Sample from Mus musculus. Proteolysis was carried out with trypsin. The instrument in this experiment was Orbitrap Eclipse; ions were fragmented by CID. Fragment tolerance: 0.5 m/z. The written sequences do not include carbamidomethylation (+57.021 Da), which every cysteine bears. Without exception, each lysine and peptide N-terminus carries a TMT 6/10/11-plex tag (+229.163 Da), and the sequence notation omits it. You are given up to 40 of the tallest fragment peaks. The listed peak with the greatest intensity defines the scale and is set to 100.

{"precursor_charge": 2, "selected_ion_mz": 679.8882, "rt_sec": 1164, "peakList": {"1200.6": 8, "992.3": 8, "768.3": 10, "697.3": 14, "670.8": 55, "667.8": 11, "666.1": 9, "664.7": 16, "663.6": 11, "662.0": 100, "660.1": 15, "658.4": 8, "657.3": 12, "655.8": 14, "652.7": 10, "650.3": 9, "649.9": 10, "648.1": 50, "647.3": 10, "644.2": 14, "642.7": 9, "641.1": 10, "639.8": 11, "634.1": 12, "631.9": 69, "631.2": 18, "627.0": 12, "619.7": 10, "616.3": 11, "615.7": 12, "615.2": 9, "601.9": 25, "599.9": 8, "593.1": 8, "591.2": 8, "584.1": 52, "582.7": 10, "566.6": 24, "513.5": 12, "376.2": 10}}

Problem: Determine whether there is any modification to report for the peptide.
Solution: No reportable modification.

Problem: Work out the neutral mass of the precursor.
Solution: The m/z less the proton mass (1.00728), all multiplied by 2, is 1357.762 Da.

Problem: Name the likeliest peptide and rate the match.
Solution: {"HSHSPAHK": 0.95}

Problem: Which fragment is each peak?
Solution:
y1: 376.2
y3: 584.1
b3: 591.2
b4-H2O: 660.1
p-H2O++: 670.8
y5: 768.3
y7: 992.3